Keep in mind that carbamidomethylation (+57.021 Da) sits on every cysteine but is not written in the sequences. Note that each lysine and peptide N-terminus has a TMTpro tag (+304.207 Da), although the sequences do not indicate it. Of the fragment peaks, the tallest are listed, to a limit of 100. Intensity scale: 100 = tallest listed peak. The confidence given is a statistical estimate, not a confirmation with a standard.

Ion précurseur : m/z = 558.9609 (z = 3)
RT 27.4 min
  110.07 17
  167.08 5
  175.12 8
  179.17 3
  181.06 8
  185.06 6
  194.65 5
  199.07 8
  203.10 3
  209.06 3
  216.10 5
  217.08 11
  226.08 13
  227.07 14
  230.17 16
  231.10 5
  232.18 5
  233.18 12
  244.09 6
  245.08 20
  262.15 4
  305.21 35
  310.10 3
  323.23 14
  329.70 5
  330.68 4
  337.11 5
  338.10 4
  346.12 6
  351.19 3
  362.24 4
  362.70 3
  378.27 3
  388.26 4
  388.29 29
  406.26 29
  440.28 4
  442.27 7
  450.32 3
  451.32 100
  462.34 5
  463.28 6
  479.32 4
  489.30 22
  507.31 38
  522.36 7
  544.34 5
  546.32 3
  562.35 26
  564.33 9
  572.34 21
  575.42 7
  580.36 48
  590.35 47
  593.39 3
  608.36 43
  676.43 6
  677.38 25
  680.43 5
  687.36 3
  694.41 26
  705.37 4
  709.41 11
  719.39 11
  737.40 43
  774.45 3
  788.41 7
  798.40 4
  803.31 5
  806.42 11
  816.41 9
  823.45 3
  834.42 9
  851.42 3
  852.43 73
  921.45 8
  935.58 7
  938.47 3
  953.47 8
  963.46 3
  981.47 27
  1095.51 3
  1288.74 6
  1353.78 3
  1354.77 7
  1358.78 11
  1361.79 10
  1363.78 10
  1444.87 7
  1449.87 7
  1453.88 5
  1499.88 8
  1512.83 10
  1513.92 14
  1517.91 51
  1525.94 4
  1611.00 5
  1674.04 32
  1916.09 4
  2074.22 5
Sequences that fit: {"TTTEDENEK": 0.99}
Modified residues: only the fixed ones; Chemical formula: C57[13C]14H117N13[15N]4O28; Mass error: +0.2 ppm; Share of listed intensity explained: 59%; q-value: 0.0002; Protein: MTCL family member 3 (Mtcl3, A0ABK0L8H3); Protein positions: 460-468; Protein's organism: Rattus norvegicus; Order not fixed by the main ion series: none
Annotation:
203.10	internal TT
216.10	internal EN-CO
217.08	internal ED-CO
226.08	internal EN-H2O
227.07	internal ED-H2O
231.10	internal TE
244.09	internal EN
245.08	internal ED
305.21	tag ion
346.12	internal TED
378.27	a1
406.26	b1
451.32	y1
479.32	a2
489.30	b2-H2O
507.31	b2
562.35	y2-H2O
580.36	y2
590.35	b3-H2O
608.36	b3
677.38	y3-NH3
694.41	y3
709.41	a4
719.39	b4-H2O
737.40	b4
806.42	y4-NH3
823.45	y4
834.42	b5-H2O
852.43	b5
921.45	y5-NH3
938.47	y5
953.47	a6
963.46	b6-H2O
981.47	b6
1095.51	b7

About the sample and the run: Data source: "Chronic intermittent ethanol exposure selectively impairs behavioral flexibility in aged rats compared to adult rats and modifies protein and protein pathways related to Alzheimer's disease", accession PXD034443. The sample under study is from Rattus norvegicus. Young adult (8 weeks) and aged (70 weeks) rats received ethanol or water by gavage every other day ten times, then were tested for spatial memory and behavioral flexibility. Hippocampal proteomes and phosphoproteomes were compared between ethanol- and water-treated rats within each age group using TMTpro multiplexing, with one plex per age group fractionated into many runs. Enzymatic digestion was performed using trypsin. What were the spectra measured on? Q Exactive HF.